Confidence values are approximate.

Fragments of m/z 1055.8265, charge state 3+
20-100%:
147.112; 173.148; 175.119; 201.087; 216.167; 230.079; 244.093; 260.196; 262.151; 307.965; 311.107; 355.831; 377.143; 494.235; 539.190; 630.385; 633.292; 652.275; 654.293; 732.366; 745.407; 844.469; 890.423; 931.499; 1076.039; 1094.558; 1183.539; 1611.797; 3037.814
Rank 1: YM[+15.9949]NNITYYFDNVSSTELYSVDQELLK 0.90
Mods: oxidation on M2
Chemical formula: C142H209N31O49S
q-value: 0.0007
Protein's organism: Homo sapiens
Precursor neutral mass: 3164.458 Da
Stretches of unproven order: Y1-M2, T6-V12, S13-L17, Q22-L24
What each peak is:
y8	931.499
y9	1094.558
b5	652.275
y6	745.407
b2	311.107
y14	1611.797
internal DQ	244.093
y1	147.112
y7	844.469
internal FDN	377.143
y2	260.196
y5	630.385
b4	539.190

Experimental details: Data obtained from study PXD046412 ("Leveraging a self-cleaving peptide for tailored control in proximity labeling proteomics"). The sample comes from Homo sapiens. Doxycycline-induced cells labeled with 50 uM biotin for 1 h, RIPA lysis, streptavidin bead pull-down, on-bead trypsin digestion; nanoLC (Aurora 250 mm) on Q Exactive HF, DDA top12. The sample: material: cells; extract: streptavidin pull-down of biotinylated proteins. Proteins were digested with trypsin. Source instrument: Q Exactive HF. These are deconvoluted peaks, so an ion of higher charge, the precursor included, can appear at its 1+ m/z.